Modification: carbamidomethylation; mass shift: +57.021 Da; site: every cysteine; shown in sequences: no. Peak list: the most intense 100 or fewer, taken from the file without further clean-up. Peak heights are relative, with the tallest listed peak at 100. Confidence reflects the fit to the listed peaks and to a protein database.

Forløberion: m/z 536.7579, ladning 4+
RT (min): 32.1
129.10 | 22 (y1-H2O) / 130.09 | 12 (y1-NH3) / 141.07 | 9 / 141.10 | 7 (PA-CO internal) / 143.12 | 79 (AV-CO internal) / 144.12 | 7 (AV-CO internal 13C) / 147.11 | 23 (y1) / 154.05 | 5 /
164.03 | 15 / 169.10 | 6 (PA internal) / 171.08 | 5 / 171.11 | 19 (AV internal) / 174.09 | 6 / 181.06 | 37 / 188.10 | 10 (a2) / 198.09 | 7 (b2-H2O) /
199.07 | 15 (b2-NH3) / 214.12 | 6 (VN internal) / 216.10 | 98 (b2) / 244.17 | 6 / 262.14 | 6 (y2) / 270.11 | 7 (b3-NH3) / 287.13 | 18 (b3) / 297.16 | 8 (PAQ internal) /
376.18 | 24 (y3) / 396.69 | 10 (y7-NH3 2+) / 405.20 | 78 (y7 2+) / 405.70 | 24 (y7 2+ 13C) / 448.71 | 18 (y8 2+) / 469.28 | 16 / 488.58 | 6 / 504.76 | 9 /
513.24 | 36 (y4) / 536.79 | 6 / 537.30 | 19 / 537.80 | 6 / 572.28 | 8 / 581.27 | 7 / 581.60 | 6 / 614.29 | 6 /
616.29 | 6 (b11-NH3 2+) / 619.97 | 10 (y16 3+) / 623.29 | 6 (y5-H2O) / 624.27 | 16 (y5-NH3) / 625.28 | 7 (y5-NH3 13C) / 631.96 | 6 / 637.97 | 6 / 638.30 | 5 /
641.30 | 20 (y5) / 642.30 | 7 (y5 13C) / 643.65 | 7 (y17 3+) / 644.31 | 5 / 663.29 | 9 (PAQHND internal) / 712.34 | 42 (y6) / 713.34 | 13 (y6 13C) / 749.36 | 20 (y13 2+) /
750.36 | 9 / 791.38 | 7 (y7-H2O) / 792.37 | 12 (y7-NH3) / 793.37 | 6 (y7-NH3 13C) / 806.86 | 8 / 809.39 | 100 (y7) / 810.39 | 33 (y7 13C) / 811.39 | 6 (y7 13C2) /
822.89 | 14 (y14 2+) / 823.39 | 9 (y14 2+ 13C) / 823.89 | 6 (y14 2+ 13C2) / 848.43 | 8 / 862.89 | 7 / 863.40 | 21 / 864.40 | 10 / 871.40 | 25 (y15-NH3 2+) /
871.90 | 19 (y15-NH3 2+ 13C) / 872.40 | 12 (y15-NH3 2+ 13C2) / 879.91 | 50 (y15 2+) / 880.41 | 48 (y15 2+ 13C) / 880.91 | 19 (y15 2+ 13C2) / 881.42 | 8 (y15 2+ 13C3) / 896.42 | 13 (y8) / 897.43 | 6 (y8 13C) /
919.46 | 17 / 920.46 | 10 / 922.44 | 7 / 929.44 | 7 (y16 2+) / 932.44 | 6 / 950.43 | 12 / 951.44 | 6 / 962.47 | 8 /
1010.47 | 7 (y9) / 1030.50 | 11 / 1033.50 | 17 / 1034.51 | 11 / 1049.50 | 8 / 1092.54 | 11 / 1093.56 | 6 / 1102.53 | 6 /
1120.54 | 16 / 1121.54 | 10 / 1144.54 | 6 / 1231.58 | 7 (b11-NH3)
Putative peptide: SQAVNFRTTENSPAQHNDK
Probability: 0.99
Calculated monoisotopic mass: 2143.0043 Da; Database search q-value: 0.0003; From protein: Small ribosomal subunit protein mS29 (LOC113496668, A0A7E5VUE2); Protein positions: 14-32; Species: Trichoplusia ni; Neutral mass: 2143.002 Da; Termini: one end was not made by the enzyme

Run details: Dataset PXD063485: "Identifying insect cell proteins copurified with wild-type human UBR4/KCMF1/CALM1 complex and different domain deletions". Taxonomy: Trichoplusia ni. Sample conditions: strain: High Five cells; material: purified recombinant human UBR4/KCMF1/CALM1 complex with copurified insect proteins; extract: HisTrap affinity and size-exclusion purification. For digestion, trypsin was used. Instrument and fragmentation method: Orbitrap Exploris 480, HCD.